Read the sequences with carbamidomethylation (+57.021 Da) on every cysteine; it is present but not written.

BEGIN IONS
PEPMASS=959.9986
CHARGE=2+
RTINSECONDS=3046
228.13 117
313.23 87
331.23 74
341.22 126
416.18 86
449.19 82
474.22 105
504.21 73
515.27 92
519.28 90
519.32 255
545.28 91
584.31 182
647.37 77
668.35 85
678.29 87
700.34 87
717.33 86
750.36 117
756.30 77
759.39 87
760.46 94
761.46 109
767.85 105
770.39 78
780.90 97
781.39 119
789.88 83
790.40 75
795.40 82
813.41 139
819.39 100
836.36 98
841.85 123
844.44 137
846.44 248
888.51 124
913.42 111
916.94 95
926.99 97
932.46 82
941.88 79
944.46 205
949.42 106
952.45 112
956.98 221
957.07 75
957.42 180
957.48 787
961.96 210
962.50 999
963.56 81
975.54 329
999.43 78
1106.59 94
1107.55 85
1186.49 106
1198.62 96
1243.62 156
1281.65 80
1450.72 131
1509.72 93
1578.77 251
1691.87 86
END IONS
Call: NLIQDTQMSQLQSTLAK 99%
Mods: none
Molecular formula: C80H139N23O29S
Calculated mass: 1917.9830 Da
Precursor mass error: -0.2 ppm
Backbone bonds with an ion: 11 of 16
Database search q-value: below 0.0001
Measured neutral mass: 1917.983 Da
Order not shown by the fragments: N1-L2, T6-Q7, S13-T14, L15-K17
Peaks accounted for: {"228.13": "b2+", "313.23": "a3+", "331.23": "y3+", "341.22": "b3+", "519.32": "y5+", "545.28": "y10-NH3++", "584.31": "b5+", "647.37": "y6+", "668.35": "y12++", "760.46": "y7+", "780.90": "y14-H2O++", "781.39": "y14-NH3++", "789.88": "y14++", "795.40": "b7-H2O+", "813.41": "b7+", "846.44": "y15++", "888.51": "y8+", "944.46": "b8+", "975.54": "y9+", "1106.59": "y10+", "1450.72": "y13+", "1578.77": "y14+", "1691.87": "y15+"}

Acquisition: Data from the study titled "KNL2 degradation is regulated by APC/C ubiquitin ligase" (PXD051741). Organism of origin: Arabidopsis thaliana. Conditions of this sample: extract: IgG bead affinity purification, in-gel tryptic digest. Proteins were proteolysed with trypsin. The data come from maXis.